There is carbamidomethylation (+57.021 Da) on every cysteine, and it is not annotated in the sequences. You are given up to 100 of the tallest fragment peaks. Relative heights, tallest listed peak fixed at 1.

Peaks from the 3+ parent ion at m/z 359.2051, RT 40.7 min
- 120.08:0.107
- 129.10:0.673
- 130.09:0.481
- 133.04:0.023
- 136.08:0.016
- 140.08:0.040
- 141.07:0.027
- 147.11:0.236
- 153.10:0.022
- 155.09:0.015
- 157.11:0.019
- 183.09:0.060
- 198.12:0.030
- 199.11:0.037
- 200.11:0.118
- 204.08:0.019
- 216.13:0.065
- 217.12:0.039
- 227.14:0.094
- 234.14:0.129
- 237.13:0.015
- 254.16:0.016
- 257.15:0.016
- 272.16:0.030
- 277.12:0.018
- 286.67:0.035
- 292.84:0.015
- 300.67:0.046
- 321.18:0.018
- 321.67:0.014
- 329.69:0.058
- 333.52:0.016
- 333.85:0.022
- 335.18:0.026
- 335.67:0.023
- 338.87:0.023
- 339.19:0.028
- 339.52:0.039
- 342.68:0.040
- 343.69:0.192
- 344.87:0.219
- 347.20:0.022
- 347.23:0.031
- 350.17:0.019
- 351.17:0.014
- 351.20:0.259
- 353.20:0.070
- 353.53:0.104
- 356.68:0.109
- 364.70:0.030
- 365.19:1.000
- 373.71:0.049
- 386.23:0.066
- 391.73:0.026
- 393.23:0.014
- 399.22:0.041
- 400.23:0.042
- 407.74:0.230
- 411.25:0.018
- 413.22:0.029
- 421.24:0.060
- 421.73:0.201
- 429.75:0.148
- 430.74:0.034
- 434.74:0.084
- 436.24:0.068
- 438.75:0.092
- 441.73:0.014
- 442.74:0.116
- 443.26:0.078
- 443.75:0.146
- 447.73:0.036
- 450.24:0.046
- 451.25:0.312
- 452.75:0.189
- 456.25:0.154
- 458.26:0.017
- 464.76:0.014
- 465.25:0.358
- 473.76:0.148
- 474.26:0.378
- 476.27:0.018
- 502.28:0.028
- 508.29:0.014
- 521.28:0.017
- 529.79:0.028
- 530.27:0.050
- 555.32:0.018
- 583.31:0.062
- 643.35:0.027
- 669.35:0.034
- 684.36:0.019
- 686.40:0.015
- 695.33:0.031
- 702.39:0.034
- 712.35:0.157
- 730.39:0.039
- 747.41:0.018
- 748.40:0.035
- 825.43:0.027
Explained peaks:
y1	147.11
y2	234.14
y3	347.23
y4	476.27
y7++	438.75
y7+++	292.84
b1	200.11
b3++	227.14
b4++	300.67
b5++	365.19
b6++	421.73
b7++	465.25
y1-H2O	129.10
y1-NH3	130.09
y2-H2O	216.13
y2-NH3	217.12
y4-H2O	458.26
b2-H2O++	140.08
b3-NH3	436.24
b4-NH3	583.31
b5-NH3	712.35
b5-NH3++	356.68
b6-NH3	825.43
b6-NH3++	413.22
b7-H2O++	456.25
precursor-H2O+++	353.20
precursor-NH3+++	353.53
internal PR	254.16
internal FE	277.12
internal PRFE	530.27
internal PRFEI	643.35
internal PRFEIS	730.39
immonium F	120.08
Best match: [Carbamyl]-RPRFEISK
Match confidence: 0.90
Calculated monoisotopic mass: 1074.5934 Da | Precursor error: +0.0 ppm | Matched intensity: 54% | Bond coverage: 6 of 7 | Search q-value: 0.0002 | Species: Trichoplusia ni

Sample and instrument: Organism: Trichoplusia ni. Sample conditions: strain: High Five cells; material: purified recombinant human UBR4/KCMF1/CALM1 complex with copurified insect proteins; extract: HisTrap affinity and size-exclusion purification. Proteins were proteolysed with trypsin. Fragmentation by HCD; spectra measured on Orbitrap Exploris 480.